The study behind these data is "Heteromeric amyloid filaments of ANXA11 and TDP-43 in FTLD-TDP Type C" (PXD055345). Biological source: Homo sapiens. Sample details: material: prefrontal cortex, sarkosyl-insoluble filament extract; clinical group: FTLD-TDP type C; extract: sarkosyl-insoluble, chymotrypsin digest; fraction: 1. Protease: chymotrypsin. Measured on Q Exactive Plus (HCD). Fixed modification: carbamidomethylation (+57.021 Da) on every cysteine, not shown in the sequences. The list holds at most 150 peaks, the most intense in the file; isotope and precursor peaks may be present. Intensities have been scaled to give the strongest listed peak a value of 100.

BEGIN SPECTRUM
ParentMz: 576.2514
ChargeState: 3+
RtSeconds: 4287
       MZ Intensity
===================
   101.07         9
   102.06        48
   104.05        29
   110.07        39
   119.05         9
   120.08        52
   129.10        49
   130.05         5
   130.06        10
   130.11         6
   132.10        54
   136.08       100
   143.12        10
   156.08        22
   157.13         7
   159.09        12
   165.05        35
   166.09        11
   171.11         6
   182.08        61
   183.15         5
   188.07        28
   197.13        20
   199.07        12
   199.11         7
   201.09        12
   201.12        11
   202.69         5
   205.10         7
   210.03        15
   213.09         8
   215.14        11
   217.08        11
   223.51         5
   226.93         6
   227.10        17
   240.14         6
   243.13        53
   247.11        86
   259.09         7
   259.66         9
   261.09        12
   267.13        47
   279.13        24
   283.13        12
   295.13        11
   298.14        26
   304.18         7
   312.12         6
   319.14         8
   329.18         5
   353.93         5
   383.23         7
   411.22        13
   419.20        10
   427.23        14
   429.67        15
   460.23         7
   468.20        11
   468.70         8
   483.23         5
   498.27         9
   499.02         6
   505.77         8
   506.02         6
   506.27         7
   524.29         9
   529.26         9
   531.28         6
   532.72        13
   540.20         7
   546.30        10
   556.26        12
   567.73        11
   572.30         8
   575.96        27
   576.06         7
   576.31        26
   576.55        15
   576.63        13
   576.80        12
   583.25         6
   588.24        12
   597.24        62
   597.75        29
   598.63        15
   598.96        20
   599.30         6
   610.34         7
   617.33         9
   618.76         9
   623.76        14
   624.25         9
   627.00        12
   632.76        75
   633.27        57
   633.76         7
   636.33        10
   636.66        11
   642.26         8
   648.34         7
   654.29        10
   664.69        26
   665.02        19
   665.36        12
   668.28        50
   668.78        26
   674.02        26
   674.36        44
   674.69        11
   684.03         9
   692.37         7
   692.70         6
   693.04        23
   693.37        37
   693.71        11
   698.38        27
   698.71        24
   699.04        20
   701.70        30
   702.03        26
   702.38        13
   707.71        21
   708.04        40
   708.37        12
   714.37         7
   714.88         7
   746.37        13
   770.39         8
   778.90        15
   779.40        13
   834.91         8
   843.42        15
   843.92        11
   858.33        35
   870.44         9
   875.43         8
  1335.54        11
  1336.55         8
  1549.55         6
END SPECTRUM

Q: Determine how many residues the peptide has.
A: 14 residues long.

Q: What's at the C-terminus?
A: L/I = leucine or isoleucine.

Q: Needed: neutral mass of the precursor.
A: 1725.732 Da, obtained as 3 × (m/z − 1.00728).

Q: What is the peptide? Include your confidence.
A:
* FRDHSYQ[Deamidated]EEAAMEL: fairly high, 95%

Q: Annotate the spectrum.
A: 102.06 imm E, 104.05 imm M, 110.07 imm H, 120.08 imm F, 132.10 y1+, 136.08 imm Y, 243.13 y2-H2O+, 304.18 b2+, 419.20 b3+, 468.20 b7++, 468.70 b7++ 13C, 532.72 b8++, 556.26 b4+, 588.24 b9-H2O++, 597.24 b9++, 597.75 b9++ 13C, 623.76 b10-H2O++, 624.25 b10-NH3++, 632.76 b10++, 633.27 b10++ 13C, 633.76 b10++ 13C2, 668.28 b11++, 668.78 b11++ 13C, 1335.54 b11+, 1336.55 b11+ 13C